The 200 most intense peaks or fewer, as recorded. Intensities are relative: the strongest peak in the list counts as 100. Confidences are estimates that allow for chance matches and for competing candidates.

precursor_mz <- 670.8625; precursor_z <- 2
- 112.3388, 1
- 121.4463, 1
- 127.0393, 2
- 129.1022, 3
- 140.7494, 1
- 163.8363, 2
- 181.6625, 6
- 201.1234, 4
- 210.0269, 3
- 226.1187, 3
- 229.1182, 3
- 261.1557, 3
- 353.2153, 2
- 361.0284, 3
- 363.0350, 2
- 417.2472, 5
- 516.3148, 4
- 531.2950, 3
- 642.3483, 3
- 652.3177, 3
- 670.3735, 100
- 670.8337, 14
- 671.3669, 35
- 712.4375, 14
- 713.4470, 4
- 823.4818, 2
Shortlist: {"IDSGQQPVVGVNK": "fairly high"}
Mods: none
Elemental formula: C57H97N17O20
Mass error: +0.6 ppm
Intensity explained: 19%
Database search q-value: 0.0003
Protein: Probable methylmalonyl-CoA mutase large subunit (mutB, P9WJK5)
Position in protein: 473-485
Protein's organism: Mycobacterium tuberculosis
Peak labels: 261.1557 = y2 | 417.2472 = y4 | 516.3148 = y5 | 712.4375 = y7 | 229.1182 = b2 | 129.1022 = y1-H2O | 201.1234 = a2 | 226.1187 = int(QP) | 713.4470 = y7 isotope

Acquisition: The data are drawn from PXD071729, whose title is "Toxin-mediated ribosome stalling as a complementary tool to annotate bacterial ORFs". The sample analysed here came from Mycobacterium tuberculosis H37Rv. The digest was prepared with trypsin. For these measurements the instrument was Orbitrap Eclipse.